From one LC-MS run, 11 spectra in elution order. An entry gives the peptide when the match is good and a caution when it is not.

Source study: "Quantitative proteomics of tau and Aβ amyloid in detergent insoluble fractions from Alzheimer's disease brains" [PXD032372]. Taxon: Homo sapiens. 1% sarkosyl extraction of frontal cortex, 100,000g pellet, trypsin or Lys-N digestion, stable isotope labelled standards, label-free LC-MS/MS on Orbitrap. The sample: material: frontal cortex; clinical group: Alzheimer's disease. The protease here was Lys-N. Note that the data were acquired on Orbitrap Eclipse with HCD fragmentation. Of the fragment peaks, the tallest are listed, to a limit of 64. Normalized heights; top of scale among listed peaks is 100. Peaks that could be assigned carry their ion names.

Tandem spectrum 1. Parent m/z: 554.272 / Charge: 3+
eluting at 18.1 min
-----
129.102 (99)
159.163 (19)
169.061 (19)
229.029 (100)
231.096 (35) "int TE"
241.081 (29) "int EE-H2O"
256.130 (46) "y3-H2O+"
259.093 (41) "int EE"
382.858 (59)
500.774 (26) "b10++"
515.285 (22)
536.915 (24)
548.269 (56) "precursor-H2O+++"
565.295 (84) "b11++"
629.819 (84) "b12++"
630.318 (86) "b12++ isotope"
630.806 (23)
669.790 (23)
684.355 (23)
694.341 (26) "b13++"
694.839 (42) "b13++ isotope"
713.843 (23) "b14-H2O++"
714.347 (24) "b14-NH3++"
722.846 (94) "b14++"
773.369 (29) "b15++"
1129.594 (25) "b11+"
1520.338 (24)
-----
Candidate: KDKKAEGAATEEEGTP
Estimated probability: 90%
Modifications: none
Molecular formula: C68H113N19O29
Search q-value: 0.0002

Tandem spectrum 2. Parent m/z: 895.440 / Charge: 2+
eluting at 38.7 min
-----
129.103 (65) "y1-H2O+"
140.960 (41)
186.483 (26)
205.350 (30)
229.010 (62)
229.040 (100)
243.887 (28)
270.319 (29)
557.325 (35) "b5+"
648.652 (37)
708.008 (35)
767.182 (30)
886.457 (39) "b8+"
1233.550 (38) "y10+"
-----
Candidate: KLTDVAEEC(+57.02)QNNQLK
Estimated probability: 60%
Other contenders: none of these [40%]

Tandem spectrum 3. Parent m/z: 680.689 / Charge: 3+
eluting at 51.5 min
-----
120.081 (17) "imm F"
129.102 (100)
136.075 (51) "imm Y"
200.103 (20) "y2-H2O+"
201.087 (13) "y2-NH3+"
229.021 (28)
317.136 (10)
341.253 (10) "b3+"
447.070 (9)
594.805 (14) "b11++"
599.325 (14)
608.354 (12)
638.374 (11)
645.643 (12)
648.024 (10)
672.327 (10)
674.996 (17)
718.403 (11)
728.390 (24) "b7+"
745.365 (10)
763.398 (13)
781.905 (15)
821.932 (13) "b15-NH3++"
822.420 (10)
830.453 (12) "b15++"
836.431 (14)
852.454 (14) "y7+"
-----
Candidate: KLVDQSGPPHEPKFVYQA
Estimated probability: 60%
Other contenders: none of these [40%]

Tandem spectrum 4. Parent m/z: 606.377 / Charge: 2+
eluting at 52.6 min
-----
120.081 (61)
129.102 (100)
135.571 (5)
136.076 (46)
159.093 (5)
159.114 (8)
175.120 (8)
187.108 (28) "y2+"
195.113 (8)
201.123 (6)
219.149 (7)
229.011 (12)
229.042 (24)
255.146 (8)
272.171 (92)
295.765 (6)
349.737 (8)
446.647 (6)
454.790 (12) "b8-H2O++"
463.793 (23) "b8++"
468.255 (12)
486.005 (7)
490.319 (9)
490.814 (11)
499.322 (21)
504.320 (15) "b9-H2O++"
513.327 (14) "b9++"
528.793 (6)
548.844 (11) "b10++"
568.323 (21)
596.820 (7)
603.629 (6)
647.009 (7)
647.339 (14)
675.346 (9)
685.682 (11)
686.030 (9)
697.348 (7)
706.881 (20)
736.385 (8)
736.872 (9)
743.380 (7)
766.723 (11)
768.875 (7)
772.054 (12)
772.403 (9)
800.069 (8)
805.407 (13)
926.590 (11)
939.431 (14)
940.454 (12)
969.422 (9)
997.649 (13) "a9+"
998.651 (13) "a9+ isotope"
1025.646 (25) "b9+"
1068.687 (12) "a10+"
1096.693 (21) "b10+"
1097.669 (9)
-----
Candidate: KLRQSLLSVAP
Estimated probability: 90%
Modifications: none
Molecular formula: C54H98N16O15
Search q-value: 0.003

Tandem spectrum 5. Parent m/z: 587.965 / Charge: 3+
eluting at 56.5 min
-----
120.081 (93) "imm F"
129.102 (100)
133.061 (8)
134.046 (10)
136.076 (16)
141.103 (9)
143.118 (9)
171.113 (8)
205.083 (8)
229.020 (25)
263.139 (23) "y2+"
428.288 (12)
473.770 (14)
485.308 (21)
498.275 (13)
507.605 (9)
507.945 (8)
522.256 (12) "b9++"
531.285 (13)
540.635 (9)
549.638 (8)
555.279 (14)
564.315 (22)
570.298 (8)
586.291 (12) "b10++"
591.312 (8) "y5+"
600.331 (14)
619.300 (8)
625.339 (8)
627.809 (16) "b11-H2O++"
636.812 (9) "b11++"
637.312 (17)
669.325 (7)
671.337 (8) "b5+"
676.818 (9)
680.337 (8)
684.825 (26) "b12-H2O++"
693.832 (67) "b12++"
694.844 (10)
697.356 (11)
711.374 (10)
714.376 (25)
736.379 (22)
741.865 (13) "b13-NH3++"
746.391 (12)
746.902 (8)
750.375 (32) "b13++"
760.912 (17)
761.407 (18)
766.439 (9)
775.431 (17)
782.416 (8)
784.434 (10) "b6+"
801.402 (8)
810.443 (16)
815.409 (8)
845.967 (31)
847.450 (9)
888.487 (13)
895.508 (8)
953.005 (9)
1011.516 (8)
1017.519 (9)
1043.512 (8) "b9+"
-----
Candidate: KEREQLGSDQTNLFP
Estimated probability: 99%
Modifications: none
Molecular formula: C75H120N22O27
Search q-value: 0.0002
Probable co-eluting peptide: KGIIDSTVGEHRQVVAVTGDGTNDGPALK/5 at m/z 587.71, with 428.29 = y4+, 485.31 = y5+, 600.33 = y6+, 714.38 = y7+

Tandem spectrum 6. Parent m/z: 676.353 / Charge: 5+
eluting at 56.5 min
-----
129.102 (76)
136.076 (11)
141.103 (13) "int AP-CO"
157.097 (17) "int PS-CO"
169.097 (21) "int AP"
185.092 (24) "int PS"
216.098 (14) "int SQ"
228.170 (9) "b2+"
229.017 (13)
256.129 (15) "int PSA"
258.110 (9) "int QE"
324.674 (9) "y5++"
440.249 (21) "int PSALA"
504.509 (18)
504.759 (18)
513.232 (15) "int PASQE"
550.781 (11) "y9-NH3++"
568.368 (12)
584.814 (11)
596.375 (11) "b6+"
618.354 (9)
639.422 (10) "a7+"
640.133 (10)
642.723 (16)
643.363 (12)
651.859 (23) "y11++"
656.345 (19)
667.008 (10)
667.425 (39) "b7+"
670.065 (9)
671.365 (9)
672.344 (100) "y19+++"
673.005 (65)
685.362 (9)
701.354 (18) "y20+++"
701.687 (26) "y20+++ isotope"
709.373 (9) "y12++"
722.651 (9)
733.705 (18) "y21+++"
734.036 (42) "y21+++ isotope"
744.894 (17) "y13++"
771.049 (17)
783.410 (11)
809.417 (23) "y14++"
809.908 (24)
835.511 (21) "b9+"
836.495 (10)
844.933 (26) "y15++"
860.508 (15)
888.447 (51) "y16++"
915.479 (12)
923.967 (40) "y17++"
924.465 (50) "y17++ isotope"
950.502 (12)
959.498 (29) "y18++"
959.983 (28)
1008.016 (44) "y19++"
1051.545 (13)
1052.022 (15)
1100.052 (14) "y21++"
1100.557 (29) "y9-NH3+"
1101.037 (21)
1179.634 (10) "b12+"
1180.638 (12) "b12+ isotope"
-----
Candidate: KVPSALAPASQEPSPAASAEADGKLIQDSRRET
Estimated probability: 99%
Modifications: none
Molecular formula: C142H237N43O52
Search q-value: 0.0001

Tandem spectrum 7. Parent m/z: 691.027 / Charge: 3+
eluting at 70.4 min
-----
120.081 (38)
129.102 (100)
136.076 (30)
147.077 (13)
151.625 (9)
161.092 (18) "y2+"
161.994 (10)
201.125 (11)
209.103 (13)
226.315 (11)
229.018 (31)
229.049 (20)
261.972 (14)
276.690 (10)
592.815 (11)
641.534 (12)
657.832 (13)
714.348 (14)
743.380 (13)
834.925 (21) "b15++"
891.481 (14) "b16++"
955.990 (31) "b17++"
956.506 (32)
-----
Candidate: KVDQLSGEQEVLRGELEAA
Estimated probability: 60%
Other contenders: none of these [40%]

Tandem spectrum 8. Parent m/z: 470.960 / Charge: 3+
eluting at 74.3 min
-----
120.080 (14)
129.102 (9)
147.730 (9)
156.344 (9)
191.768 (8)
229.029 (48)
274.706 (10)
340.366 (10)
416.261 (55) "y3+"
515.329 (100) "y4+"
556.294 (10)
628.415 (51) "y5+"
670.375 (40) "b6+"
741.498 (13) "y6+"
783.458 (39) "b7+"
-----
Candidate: KVLEAELLVLRQ
Estimated probability: 90%
Modifications: none
Molecular formula: C64H115N17O18
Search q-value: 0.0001

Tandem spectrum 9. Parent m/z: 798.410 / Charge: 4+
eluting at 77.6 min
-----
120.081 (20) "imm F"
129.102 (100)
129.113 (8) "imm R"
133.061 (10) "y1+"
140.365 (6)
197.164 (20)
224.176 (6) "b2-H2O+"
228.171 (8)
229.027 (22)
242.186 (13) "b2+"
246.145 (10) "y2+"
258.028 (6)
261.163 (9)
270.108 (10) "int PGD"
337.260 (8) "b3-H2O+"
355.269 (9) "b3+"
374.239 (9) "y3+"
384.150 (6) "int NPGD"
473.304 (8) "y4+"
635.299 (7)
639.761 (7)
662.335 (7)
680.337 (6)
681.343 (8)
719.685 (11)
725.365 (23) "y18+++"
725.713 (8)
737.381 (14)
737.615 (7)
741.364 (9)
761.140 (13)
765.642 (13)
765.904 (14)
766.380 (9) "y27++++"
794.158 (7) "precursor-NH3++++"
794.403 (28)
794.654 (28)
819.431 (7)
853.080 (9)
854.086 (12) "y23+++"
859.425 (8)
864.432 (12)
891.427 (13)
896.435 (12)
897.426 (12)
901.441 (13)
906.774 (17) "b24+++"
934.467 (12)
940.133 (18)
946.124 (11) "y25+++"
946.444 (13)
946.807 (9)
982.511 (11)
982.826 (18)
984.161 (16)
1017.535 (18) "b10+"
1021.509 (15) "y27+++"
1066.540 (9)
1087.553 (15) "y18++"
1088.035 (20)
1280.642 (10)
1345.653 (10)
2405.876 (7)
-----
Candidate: KLLFEGAGSNPGDKTLEDRFFEHEVKLN
Estimated probability: 90%
Modifications: none
Molecular formula: C143H220N38O45
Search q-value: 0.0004

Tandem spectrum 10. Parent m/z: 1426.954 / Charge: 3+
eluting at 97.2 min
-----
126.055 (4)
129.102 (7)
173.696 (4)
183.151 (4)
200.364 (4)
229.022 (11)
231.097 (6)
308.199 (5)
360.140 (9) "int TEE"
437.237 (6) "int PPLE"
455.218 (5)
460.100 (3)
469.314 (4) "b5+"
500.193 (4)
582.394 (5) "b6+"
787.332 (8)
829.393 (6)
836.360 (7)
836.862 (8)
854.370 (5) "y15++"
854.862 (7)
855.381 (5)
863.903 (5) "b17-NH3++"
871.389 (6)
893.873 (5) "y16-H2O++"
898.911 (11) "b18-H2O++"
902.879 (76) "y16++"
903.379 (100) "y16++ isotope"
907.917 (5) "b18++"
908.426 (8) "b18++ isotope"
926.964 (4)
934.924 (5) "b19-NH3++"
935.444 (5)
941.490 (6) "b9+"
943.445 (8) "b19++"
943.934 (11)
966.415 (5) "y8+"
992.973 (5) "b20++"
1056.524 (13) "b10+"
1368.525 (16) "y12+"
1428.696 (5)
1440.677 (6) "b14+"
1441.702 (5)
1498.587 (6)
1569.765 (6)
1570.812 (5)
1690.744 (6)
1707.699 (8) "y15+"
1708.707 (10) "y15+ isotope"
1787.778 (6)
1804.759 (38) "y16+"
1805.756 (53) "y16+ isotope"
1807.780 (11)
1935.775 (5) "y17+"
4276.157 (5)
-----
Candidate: KLGLGIDEDDPTADDTSAAVTEEMPPLEGDDDTSRMEEVD
Estimated probability: 90%
Modifications: none
Molecular formula: C174H276N44O77S2
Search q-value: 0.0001

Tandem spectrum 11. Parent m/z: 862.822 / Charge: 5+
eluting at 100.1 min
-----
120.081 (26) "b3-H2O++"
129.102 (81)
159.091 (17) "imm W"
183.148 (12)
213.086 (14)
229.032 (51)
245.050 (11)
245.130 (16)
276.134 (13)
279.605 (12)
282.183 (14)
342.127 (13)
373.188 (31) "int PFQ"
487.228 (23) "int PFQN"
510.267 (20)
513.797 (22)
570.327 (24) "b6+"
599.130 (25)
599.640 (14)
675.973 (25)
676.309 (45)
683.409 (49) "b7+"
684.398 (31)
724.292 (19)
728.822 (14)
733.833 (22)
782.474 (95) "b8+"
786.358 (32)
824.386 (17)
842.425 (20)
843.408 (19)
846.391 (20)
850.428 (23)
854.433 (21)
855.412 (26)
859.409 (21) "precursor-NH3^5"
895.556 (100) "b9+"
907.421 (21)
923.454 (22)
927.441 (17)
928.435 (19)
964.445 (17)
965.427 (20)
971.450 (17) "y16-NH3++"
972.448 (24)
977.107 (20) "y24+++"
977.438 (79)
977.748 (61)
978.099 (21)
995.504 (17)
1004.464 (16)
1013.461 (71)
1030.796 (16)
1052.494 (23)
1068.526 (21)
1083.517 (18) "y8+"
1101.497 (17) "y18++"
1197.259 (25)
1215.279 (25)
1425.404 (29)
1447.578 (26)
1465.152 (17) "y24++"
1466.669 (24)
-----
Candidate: KAGDVVLVIPFQNPEEQDEGWLM(+15.99)GVKESDWNQHKELE
Estimated probability: 60%
Other contenders: none of these [40%]